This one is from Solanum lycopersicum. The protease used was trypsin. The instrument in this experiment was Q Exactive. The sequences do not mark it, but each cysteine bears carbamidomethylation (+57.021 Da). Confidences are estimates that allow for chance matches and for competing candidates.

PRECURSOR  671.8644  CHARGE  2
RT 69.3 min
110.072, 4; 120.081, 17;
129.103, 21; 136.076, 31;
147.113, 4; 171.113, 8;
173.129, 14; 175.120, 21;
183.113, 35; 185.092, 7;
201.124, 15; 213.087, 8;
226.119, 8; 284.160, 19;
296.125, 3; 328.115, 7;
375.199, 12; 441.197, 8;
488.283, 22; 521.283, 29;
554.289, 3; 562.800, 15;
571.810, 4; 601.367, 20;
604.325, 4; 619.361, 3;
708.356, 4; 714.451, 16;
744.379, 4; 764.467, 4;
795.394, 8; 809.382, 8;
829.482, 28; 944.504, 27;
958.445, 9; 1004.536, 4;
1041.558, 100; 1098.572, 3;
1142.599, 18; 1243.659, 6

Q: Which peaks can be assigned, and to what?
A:
ion	m/z
y1 +R	175.120
y3 +AE	375.199
y4 +L	488.283
y5 +L	601.367
y6 +L	714.451
y7 +D	829.482
y8 +D	944.504
y9 +P	1041.558
y9^2	521.283
y10 +T	1142.599
y10^2	571.810
y11 +T	1243.659
b2 +VT	201.124
y10-H2O^2	562.800
b2-H2O	183.113
b3-H2O	284.160
a2	173.129
int(PD-CO)	185.092
int(PD)	213.087
int(PDD)	328.115
int(PDDL)	441.197

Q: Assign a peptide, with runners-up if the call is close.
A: VTTPDDLLLAER
Certainty: 99%
Other possibilities: none found

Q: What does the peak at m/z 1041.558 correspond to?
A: For m/z 1041.558, the assignment is y9: the last 9 residues (PDDLLLAER), charge 1+.

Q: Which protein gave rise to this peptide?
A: 2-C-methyl-D-erythritol 4-phosphate cytidylyltransferase, chloroplastic (A0A3Q7ER22), residues 296 to 307.

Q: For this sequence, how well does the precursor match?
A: A theoretical m/z of 671.8643 puts the error at +0.2 ppm.